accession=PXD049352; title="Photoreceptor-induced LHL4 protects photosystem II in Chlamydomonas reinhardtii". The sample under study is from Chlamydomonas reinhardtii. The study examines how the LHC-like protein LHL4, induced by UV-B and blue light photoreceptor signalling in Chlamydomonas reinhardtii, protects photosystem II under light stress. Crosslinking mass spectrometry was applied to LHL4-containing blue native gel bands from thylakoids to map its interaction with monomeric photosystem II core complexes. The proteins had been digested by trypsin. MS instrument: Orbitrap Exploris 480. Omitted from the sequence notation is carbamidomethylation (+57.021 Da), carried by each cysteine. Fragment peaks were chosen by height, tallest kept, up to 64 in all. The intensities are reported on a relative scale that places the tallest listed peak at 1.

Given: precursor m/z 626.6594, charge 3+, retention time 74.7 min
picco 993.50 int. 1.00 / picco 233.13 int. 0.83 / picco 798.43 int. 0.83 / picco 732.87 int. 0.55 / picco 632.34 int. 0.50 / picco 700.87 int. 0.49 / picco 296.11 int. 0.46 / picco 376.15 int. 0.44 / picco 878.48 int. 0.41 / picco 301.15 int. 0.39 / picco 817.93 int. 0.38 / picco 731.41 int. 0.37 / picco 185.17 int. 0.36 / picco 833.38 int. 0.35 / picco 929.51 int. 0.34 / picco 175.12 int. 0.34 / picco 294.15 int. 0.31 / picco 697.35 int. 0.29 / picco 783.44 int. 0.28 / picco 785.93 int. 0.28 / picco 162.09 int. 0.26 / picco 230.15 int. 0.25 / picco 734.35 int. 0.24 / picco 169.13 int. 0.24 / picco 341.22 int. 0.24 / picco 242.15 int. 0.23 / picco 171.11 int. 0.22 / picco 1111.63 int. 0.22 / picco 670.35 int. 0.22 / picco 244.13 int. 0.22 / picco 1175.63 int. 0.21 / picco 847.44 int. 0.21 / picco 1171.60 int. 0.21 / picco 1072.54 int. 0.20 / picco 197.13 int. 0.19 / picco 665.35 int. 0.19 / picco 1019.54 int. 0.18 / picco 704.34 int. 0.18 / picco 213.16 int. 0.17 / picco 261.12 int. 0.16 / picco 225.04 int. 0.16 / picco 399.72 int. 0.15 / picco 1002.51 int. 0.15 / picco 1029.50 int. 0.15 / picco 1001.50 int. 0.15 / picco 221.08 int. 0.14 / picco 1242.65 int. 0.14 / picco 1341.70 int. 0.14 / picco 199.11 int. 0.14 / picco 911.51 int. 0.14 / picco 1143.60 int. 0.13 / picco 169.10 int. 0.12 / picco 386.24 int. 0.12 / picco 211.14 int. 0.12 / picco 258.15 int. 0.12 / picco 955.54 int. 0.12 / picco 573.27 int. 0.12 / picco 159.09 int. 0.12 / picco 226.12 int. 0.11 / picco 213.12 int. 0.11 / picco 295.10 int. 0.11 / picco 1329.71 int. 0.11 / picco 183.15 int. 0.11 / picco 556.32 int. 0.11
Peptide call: SGVGIASMGVMRPELVM[+15.9949]K
Confidence: fairly confident, 90%
Mods: oxidation on M17 | Elemental formula: C79H140N22O24S3 | Calculated mass: 1876.9573 Da | Precursor error: -0.5 ppm | Intensity explained: 27% | Bond coverage: 7 of 17 | Protein match: V-type proton ATPase proteolipid subunit (CHLRE_06g257450v5, A8HXZ5) | Taxon: Chlamydomonas reinhardtii | Precursor neutral mass: 1876.956 Da | Order taken from the database: S1-V3, S7-M8, G9-V10, M11-V16, M17-K18
Peak annotations: b3-H2O+ (226.12) | y2-CH4SO+ (230.15) | b3+ (244.13) | y2+ (294.15) | b4+ (301.15) | y12-CH4SO++ (665.35) | y12++ (697.35) | y13-CH4SO++ (700.87) | y13++ (732.87) | y15-CH4SO++ (785.93) | y15++ (817.93) | y8-CH4SO+ (955.54) | y8-NH3+ (1002.51) | y8+ (1019.54) | y10-CH4SO+ (1111.63) | y10+ (1175.63) | y12-CH4SO+ (1329.71)